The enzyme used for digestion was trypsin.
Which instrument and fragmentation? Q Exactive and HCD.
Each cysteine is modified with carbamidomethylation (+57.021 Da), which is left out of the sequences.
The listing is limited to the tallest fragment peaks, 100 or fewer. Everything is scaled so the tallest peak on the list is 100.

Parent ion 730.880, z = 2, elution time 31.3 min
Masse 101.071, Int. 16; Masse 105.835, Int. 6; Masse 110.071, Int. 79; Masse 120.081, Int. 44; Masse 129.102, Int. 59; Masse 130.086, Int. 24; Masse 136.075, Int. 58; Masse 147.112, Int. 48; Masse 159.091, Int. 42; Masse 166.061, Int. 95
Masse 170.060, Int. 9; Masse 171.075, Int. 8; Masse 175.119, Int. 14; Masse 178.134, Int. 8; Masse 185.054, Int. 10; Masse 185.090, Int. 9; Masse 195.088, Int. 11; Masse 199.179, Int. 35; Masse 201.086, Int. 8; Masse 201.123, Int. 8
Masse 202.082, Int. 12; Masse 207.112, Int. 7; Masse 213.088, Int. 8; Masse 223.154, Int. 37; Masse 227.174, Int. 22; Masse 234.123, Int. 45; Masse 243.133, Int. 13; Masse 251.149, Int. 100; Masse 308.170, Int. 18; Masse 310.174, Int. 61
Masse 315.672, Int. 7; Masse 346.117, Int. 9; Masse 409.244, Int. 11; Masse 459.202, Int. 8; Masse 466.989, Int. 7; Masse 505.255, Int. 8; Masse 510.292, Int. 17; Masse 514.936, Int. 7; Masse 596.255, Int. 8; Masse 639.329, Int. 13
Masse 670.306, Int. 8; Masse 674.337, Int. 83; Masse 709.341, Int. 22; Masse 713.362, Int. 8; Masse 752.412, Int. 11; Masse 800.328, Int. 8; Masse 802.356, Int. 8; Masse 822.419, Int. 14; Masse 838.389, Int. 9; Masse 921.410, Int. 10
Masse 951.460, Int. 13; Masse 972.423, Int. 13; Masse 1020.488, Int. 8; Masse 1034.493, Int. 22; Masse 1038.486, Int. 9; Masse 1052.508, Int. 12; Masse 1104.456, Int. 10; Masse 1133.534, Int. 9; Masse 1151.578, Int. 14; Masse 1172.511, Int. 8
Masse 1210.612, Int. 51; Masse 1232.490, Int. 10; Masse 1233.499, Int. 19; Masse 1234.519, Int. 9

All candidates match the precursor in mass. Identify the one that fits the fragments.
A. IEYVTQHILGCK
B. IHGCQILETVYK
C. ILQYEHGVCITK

Answer: B
b and y ions matched: 3 for A, 16 for B and 3 for C.

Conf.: firm, 99%
Fragment ions: y1 147.11; y2 310.17; y3 409.24; y4 510.29; y5 639.33; y6 752.41; y10 1210.61; y11++ 674.34; b2 251.15; b3 308.17; b5 596.26; b6 709.34; b7 822.42; b8 951.46; b9 1052.51; b10 1151.58; y1-H2O 129.10; y1-NH3 130.09; b9-H2O 1034.49; a2 223.15; int(HG) 195.09; int(IL-CO) 199.18; int(TV) 201.12; int(IL) 227.17; int(LE) 243.13; int(GCQ) 346.12; int(GCQI) 459.20; immonium Q 101.07; immonium H 110.07; immonium Y 136.08